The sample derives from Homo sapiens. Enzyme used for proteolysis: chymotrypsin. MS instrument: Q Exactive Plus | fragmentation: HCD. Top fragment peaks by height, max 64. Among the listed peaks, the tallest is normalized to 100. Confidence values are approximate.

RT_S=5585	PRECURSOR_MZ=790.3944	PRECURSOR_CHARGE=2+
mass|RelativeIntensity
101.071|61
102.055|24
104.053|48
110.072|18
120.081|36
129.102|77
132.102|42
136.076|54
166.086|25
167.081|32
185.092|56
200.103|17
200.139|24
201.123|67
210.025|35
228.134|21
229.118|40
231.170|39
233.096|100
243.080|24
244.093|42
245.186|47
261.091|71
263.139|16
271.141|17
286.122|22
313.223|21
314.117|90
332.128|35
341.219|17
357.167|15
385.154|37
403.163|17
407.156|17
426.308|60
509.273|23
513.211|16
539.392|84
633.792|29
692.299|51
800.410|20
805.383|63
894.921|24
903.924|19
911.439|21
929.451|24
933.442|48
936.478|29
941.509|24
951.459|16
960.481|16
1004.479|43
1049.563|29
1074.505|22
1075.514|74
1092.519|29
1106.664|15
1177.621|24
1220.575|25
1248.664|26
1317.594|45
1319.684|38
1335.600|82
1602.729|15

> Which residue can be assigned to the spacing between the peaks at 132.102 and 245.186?
The residue mass of leucine or isoleucine (L/I) is 113.084, which matches the gap of 113.084.

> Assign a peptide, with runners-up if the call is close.
EMAAQLREYQDLL (very strong)

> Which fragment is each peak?
- 101.071: imm(Q)
- 102.055: a1
- 104.053: imm(M)
- 132.102: y1
- 136.076: imm(Y)
- 200.103: int(AQ)
- 201.123: int(DL-CO)
- 229.118: int(DL)
- 233.096: a2
- 243.080: b2-H2O
- 244.093: int(QD)
- 245.186: y2
- 261.091: b2
- 271.141: int(AAQ)
- 314.117: b3-H2O
- 332.128: b3
- 385.154: b4-H2O
- 403.163: b4
- 407.156: int(YQD)
- 513.211: b5-H2O
- 800.410: b7
- 911.439: b8-H2O
- 929.451: b8
- 936.478: y7
- 1049.563: y8
- 1074.505: b9-H2O
- 1092.519: b9
- 1177.621: y9
- 1220.575: b10
- 1248.664: y10
- 1317.594: b11-H2O
- 1319.684: y11
- 1335.600: b11

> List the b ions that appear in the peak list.
b2, b3, b4, b7, b8, b9, b10 and b11.

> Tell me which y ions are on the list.
y1, y2, y7, y8, y9, y10 and y11.

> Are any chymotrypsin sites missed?
Cleavage was missed after L6, Y9 and L12, for a total of 3.